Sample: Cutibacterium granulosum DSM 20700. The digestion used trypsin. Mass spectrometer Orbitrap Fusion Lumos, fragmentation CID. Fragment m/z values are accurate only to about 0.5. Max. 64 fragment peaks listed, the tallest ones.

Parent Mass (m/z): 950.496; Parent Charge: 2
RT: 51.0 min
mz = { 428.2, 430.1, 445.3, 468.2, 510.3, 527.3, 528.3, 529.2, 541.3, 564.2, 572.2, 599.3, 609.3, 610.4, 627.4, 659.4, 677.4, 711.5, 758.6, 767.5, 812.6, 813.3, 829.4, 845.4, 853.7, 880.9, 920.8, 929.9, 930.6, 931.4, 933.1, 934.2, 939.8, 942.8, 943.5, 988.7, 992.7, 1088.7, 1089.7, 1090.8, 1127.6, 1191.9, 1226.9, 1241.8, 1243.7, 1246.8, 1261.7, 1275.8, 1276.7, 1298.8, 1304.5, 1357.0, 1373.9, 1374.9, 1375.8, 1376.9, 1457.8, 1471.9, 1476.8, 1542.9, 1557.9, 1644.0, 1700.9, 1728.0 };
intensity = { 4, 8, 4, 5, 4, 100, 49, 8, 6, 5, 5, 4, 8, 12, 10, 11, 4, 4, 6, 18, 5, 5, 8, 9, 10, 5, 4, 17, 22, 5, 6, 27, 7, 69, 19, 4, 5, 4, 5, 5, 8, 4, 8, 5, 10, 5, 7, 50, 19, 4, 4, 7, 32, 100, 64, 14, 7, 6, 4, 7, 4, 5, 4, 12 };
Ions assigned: 430.1 -> y4, 527.3 -> y5 or b6, 711.5 -> y7, 812.6 -> y8, 1088.7 -> b11, 1241.8 -> y12-NH3, 1373.9 -> y13 or b14, 1457.8 -> y14-NH3
Peptide matches:
1. LGPTGTDHPLVTALPPQGE - 0.90
Mods: none; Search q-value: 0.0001; Protein match: Ferredoxin (H641_07597, U1GBT8); Location: 88-106; Protein's organism: Cutibacterium granulosum; Stretches of unproven order: L1-V11, A13-P15, P16-E19